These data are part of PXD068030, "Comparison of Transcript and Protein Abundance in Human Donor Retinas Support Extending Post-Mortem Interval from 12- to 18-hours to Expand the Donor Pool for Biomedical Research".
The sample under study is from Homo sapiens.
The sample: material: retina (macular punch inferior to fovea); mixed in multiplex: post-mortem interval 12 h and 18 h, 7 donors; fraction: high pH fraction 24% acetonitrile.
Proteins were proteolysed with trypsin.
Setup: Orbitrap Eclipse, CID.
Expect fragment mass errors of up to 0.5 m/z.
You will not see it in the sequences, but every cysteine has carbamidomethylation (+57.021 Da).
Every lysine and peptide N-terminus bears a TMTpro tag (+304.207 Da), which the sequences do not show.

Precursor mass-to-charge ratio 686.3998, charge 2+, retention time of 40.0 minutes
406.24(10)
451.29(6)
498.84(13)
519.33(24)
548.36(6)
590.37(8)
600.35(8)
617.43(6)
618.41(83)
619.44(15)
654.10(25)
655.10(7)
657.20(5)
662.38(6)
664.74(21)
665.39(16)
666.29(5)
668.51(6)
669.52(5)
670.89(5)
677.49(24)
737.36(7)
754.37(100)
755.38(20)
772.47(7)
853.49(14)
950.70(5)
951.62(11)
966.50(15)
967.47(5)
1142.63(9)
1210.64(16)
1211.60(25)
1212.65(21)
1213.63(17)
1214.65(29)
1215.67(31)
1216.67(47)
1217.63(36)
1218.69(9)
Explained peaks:
406.24: b1 or y4
519.33: b2
590.37: a3
618.41: b3
619.44: b3 13C
657.20: y7
677.49: prec-18^2
737.36: y8-17
754.37: y8
755.38: y8 13C
772.47: b5
853.49: y9
966.50: y10
967.47: y10 13C
Proposed peptide: TLVPGPPGSSR - 0.99
Modifications: only the fixed ones; Monoisotopic mass: 1370.7843 Da; Precursor error: +0.6 ppm; Matched intensity: 46%; Bonds covered: 5 of 10; Protein match: Peptidyl-prolyl cis-trans isomerase FKBP8 (FKBP8, Q14318); Residues: 106-116; Taxon: Homo sapiens; Precursor neutral mass: 1370.785 Da; Order not shown by the fragments: P6-R11